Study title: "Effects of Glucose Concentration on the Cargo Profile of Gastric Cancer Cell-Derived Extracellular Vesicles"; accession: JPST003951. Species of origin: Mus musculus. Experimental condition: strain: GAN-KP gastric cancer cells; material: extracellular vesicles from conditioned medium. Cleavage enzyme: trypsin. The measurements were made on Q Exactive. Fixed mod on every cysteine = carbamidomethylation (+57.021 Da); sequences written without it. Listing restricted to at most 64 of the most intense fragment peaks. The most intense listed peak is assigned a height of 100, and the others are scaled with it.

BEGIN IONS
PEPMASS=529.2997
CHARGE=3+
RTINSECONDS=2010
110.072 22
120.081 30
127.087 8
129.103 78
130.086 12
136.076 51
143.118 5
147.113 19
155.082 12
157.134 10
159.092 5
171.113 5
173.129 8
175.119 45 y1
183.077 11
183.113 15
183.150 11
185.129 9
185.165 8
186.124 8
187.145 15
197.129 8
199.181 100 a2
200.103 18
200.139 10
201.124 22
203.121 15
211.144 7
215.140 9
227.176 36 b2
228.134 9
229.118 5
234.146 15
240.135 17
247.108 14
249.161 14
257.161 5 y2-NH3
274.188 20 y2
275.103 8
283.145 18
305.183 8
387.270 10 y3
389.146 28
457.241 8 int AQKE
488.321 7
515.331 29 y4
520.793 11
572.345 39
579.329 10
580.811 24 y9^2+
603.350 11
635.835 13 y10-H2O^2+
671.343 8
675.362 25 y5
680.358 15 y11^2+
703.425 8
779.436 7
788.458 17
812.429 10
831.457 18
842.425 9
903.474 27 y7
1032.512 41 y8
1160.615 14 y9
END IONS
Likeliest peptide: LLAQKEDLCQLVR
Match probability: 0.99
PTMs: only the fixed ones
Calculated mass: 1584.8658 Da
Bond coverage: 9 of 12
Taxon: Mus musculus
Residues whose order the peaks leave open: A3-Q4, D7-L8